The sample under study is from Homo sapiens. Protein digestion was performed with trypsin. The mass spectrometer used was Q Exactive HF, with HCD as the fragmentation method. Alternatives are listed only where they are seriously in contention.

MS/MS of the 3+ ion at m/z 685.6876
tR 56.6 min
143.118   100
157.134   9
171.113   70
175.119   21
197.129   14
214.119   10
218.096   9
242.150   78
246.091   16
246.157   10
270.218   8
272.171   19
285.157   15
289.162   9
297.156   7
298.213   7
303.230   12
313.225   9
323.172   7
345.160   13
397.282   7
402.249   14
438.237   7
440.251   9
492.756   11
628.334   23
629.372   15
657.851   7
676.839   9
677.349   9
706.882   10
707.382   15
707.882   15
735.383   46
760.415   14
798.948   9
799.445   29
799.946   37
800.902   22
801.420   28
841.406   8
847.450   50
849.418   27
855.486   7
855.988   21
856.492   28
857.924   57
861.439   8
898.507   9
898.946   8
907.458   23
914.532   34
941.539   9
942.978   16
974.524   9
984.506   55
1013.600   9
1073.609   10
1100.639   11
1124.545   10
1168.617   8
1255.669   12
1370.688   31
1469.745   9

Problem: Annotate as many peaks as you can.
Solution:
- y1 +R, 175.119
- y2 +N, 289.162
- y3 +L, 402.249
- y5 +NI, 629.372
- y6 +M, 760.415
- y7 +S, 847.450
- y8 +H, 984.506
- y8^2, 492.756
- y9 +K[Propionyl], 1168.617
- y10 +S, 1255.669
- y10^2, 628.334
- y11 +D, 1370.688
- y12 +V, 1469.745
- y12^2, 735.383
- y13^2 +M, 800.902
- y14^2 +N, 857.924
- y15^2 +V, 907.458
- y16^2 +A, 942.978
- b2 +GL, 171.113
- b3 +A, 242.150
- y11-H2O^2, 676.839
- y14-NH3^2, 849.418
- y15-NH3^2, 898.946
- b5-NH3, 438.237
- a2, 143.118
- internal-VN, 214.119
- internal-NM-CO, 218.096
- internal-NM, 246.091
- internal-AVN, 285.157
- internal-VNM, 345.160

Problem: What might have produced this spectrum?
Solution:
1. GLAVNMVDSK[Propionyl]HSMNILNR [strong, 90%]

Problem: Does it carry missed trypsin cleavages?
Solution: No missed sites.